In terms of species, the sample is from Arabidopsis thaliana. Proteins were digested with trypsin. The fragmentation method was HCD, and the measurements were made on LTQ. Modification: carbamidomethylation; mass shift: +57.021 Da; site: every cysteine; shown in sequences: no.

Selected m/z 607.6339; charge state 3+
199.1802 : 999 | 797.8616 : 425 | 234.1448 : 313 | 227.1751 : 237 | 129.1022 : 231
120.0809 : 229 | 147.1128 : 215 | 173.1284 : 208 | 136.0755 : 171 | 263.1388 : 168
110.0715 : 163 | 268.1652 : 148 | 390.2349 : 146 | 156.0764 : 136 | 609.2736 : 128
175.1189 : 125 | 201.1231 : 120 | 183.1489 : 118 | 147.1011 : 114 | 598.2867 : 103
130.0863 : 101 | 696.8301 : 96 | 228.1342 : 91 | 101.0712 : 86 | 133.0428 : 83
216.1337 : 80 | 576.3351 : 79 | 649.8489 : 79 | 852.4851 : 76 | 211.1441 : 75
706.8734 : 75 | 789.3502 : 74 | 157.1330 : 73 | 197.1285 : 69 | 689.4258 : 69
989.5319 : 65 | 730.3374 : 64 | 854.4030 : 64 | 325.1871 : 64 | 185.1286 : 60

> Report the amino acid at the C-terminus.
It is lysine (K).

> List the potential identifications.
LISDCNEHYLSVGVSK (confidence 99%)

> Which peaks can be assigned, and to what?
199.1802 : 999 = a2 | 797.8616 : 425 = y14²⁺ | 234.1448 : 313 = y2 | 227.1751 : 237 = b2 | 129.1022 : 231 = y1-H2O
120.0809 : 229 = unassigned | 147.1128 : 215 = y1 | 173.1284 : 208 = int(IS-CO) | 136.0755 : 171 = immonium Y | 263.1388 : 168 = unassigned
110.0715 : 163 = immonium H | 268.1652 : 148 = unassigned | 390.2349 : 146 = y4 | 156.0764 : 136 = unassigned | 609.2736 : 128 = unassigned
175.1189 : 125 = unassigned | 201.1231 : 120 = int(IS) | 183.1489 : 118 = unassigned | 147.1011 : 114 = unassigned | 598.2867 : 103 = unassigned
130.0863 : 101 = y1-NH3 | 696.8301 : 96 = y12²⁺ | 228.1342 : 91 = unassigned | 101.0712 : 86 = unassigned | 133.0428 : 83 = immonium C(cam)
216.1337 : 80 = y2-H2O | 576.3351 : 79 = y6 | 649.8489 : 79 = unassigned | 852.4851 : 76 = y8 | 211.1441 : 75 = unassigned
706.8734 : 75 = unassigned | 789.3502 : 74 = y14-NH3²⁺ | 157.1330 : 73 = unassigned | 197.1285 : 69 = unassigned | 689.4258 : 69 = y7
989.5319 : 65 = y9 | 730.3374 : 64 = unassigned | 854.4030 : 64 = y15²⁺ | 325.1871 : 64 = unassigned | 185.1286 : 60 = unassigned

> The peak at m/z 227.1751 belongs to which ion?
The peak at m/z 227.1751 is the ion b2, which here means the first 2 residues (LI), charge 1+.

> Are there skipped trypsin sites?
The peptide contains none.